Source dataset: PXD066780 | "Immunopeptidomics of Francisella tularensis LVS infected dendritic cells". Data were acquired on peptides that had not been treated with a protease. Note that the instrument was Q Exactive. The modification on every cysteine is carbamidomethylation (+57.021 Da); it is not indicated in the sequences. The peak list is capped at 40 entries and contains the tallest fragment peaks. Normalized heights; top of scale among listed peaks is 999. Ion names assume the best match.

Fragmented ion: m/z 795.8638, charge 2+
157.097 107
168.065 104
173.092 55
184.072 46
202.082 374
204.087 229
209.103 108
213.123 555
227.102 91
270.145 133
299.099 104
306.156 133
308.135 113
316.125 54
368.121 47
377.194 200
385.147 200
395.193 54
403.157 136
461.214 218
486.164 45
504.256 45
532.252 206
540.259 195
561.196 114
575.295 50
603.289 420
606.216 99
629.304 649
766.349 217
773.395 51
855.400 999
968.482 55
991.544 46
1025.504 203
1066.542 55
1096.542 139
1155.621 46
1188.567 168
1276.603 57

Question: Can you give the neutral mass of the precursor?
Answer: 1589.713 Da, found by subtracting 1.00728 from the m/z and multiplying the difference by 2.

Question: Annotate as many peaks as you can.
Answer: y4 (461.214) | y5 (532.252) | y6 (629.304) | y8 (855.400) | y9 (968.482) | y10 (1025.504) | y11 (1188.567) | b2 (202.082) | b3 (316.125) | b4 (403.157) | y10-H2O^2 (504.256) | b2-H2O (184.072) | b3-NH3 (299.099) | b4-H2O (385.147) | b6-NH3 (606.216) | int(AH) (209.103) | int(PE) (227.102) | int(PAH) (306.156) | int(PAHA) (377.194) | int(PEPA) (395.193) | int(PAHAY) (540.259) | int(PEPAHA) (603.289)

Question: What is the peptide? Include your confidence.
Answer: NSNSYGIPEPAHAYA
Reliability: 99%

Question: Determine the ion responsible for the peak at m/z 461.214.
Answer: m/z 461.214 is due to y4, that is, the last 4 residues (HAYA), charge 1+.

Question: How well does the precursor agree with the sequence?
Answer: The theoretical m/z is 795.8628, which gives an error of +1.3 ppm.